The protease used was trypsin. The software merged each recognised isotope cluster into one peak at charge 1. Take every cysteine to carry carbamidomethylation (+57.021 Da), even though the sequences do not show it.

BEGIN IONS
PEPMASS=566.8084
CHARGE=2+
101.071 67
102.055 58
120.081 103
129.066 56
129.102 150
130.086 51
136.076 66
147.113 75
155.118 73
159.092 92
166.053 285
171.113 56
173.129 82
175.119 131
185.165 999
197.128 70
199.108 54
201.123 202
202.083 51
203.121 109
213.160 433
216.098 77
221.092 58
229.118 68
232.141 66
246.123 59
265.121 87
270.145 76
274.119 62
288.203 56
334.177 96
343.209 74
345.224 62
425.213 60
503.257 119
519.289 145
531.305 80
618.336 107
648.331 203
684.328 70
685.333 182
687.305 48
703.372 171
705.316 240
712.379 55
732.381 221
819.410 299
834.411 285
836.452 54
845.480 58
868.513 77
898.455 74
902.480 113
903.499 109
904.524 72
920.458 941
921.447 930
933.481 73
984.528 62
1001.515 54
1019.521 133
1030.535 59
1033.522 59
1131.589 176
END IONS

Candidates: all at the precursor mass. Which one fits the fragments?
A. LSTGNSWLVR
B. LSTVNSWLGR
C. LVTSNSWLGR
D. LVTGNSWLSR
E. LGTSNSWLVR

It is C, LVTSNSWLGR. A count of matched b and y ions gives 3 for A, 8 for B, 10 for C, 5 for D and 3 for E.

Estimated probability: 99%
Peak annotations: 159.092 [imm(W)] | 175.119 [y1] | 185.165 [a2] | 213.160 [b2] | 232.141 [y2] | 345.224 [y3] | 531.305 [y4] | 618.336 [y5] | 732.381 [y6] | 819.410 [y7] | 920.458 [y8] | 1001.515 [y9-18] | 1019.521 [y9]